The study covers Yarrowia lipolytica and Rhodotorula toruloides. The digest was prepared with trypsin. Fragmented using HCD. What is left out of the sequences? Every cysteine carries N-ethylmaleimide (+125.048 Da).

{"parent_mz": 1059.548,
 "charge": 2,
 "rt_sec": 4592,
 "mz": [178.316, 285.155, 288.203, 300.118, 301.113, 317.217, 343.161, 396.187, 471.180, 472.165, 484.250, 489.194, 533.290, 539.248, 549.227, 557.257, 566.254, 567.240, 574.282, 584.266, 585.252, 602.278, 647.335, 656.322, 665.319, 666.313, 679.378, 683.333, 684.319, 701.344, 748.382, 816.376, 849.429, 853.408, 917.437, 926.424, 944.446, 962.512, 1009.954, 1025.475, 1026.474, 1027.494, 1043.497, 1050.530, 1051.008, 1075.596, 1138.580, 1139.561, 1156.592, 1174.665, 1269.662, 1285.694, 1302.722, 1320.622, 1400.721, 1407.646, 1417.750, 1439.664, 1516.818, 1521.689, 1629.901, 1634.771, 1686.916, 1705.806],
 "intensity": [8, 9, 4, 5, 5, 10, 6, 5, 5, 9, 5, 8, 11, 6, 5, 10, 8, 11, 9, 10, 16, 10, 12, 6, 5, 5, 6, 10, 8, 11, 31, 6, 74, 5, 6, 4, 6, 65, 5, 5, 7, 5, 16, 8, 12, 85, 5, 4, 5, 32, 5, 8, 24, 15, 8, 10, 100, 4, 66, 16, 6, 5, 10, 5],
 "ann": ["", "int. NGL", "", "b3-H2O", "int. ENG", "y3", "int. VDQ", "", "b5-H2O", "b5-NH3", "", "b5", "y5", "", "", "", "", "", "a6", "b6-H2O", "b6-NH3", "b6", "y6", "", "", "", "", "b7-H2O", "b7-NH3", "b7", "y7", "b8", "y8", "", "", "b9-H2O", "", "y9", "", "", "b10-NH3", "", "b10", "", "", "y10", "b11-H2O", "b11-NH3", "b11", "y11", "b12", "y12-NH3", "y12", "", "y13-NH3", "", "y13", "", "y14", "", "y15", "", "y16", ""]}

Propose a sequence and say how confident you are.
- STENGLVDQVLLTTNSEGLK, probability 99%

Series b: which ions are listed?
b5, b6, b7, b8, b10, b11 and b12.